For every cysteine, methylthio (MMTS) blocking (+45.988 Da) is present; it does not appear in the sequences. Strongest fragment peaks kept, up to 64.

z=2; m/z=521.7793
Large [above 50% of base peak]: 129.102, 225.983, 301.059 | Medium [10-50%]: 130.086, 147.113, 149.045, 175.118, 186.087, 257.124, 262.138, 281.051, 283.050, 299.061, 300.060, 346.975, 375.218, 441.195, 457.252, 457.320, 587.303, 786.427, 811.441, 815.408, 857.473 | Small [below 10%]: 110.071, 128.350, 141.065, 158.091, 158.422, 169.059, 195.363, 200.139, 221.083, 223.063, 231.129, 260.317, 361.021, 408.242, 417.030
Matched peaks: 147.113 y(1) | 262.138 y(2) | 375.218 y(3) | 587.303 y(5) | 786.427 y(7) | 857.473 y(8) | 186.087 b(2) | 257.124 b(3) | 129.102 y(1)-H2O | 130.086 y(1)-NH3 | 169.059 b(2)-NH3 | 158.091 a(2) | 441.195 internal PDLD
Candidate: ANAAKPDLDK
P(correct): 99%
Formula: C44H75N13O16 | Calculated monoisotopic mass: 1041.5455 Da | Explained intensity: 31% | Bond coverage: 6 of 9 | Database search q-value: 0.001 | Organism: Homo sapiens | Measured neutral mass: 1041.544 Da | Cleavage: one end was not made by the enzyme | Residues whose order the peaks leave open: A1-N2, A4-K5, P6-D7

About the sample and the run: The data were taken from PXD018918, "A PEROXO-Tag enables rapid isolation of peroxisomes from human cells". The sample comes from Homo sapiens. The study introduces a peroxisome-targeted 3XHA epitope tag (PEROXO-Tag) and an anti-HA immunoprecipitation workflow for rapid isolation of peroxisomes from HEK293T cells, characterised by proteomics. Sample conditions: strain: HEK293T; material: whole-cell lysate; extract: none (whole-cell digest); pool: Control-PEROXO and HA-PEROXO cells combined, high pH fractionated. Proteolytic enzyme: trypsin. Data were collected on Q Exactive HF-X.